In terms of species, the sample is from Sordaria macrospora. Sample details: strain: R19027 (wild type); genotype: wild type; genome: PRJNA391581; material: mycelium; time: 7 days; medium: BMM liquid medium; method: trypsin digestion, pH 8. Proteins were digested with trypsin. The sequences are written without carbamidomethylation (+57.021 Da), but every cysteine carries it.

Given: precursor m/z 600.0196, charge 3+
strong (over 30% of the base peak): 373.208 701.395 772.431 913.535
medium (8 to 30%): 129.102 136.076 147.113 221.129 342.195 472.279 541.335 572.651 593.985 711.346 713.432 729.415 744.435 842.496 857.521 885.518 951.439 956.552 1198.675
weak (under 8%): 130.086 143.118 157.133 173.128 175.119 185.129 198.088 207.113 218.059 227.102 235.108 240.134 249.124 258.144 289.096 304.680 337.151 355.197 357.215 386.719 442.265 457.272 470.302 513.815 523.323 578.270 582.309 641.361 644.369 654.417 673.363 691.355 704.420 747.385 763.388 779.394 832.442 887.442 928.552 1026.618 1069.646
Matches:
1. RVISSTGAIALEKVPEK | 0.99
Modifications: none
Formula: C79H140N22O25
Precursor error: +0.5 ppm
Intensity explained: 72%
Bonds covered: 10 of 16
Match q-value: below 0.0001
Protein match: Dihydrolipoyl dehydrogenase (SMACR_08297, A0A8S8ZJB7)
Residues: 196-212
Precursor neutral mass: 1797.037 Da
Order taken from the database: R1-T6, P15-E16
Fragment ions:
* 147.113 = y1
* 373.208 = y3
* 472.279 = y4
* 729.415 = y6
* 842.496 = y7
* 913.535 = y8
* 457.272 = y8^2
* 1026.618 = y9
* 513.815 = y9^2
* 644.369 = b6
* 701.395 = b7
* 772.431 = b8
* 386.719 = b8^2
* 885.518 = b9
* 956.552 = b10
* 1069.646 = b11
* 1198.675 = b12
* 713.432 = b14^2
* 129.102 = y1-H2O
* 130.086 = y1-NH3
* 258.144 = y2-H2O
* 355.197 = y3-H2O
* 342.195 = b7-H2O^2
* 704.420 = b14-H2O^2
* 744.435 = a8
* 857.521 = a9
* 928.552 = a10
* 157.133 = int(AI-CO)
* 185.129 = int(AI)
* 227.102 = int(PE)
* 357.215 = int(EKV)
* 442.265 = int(ALEK)